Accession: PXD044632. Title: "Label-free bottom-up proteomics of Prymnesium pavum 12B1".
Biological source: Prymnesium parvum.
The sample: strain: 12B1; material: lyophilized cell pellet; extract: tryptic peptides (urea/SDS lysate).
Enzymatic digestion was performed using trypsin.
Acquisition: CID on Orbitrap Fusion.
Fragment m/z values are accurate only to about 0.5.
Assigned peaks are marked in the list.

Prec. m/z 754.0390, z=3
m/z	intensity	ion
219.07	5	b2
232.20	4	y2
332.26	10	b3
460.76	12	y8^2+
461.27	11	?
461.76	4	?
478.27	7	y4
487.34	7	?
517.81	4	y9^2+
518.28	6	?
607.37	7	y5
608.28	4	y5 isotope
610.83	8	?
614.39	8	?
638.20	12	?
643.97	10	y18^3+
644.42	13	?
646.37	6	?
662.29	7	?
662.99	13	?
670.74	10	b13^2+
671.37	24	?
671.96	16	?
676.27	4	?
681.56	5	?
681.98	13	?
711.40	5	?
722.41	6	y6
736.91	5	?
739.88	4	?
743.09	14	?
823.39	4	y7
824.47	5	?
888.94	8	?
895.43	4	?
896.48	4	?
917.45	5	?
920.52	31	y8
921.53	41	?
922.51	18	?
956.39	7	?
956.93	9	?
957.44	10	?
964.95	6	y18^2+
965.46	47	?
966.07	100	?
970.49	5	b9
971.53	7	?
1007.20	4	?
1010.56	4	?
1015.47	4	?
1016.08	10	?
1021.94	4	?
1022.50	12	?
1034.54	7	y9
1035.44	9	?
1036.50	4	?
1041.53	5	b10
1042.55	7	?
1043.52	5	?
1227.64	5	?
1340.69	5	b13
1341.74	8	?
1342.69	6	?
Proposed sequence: AFLPGSHFLAGQNPTDEFVGR (prob. 0.99)
Modifications: none; Molecular formula: C103H150N28O30; Theoretical neutral mass: 2259.1073 Da; Explained intensity: 21%; Bonds covered: 11 of 20; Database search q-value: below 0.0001; Precursor neutral mass: 2259.095 Da; Order not fixed by the main ion series: A1-F2, P4-L9, G11-Q12, F18-V19, G20-R21